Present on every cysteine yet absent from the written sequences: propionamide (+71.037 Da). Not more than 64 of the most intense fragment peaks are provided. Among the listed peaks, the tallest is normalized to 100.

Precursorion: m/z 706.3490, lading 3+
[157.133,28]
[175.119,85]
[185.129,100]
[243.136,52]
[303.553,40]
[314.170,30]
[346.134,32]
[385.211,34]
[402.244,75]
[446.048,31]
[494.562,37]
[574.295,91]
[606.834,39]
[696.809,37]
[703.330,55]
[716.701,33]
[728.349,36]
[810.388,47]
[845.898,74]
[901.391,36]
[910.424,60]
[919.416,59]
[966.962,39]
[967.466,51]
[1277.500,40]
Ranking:
1. LALEATIKDNESEEGN[+0.9840]GGIR, near certain
PTMs: deamidation on N16 | Elemental formula: C87H145N25O36 | Error: -1.5 ppm | Bond coverage: 10 of 19 | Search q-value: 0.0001 | Protein match: Solute carrier family 12 member 1 (SLC12A1, A0AAA9RWL3) | Protein positions: 839-858
Matched peaks: 175.12: y1; 402.24: y4; 574.30: y6; 703.33: y7; 919.42: y9; 1277.50: y12; 810.39: y15 2+; 845.90: y16 2+; 910.42: y17 2+; 966.96: y18 2+; 185.13: b2; 901.39: y9-H2O; 157.13: a2; 243.14: int. LE; 314.17: int. ALE; 385.21: int. ALEA; 967.47: y18 2+ isotope

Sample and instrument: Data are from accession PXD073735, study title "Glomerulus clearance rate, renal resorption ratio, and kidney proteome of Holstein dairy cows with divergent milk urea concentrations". This one is from Bos taurus. The sample: strain: German Holstein; material: kidney cortex and medulla; medium: total mixed ration, 15% crude protein. Protein digestion was performed with trypsin. The measurements were made on Q Exactive HF.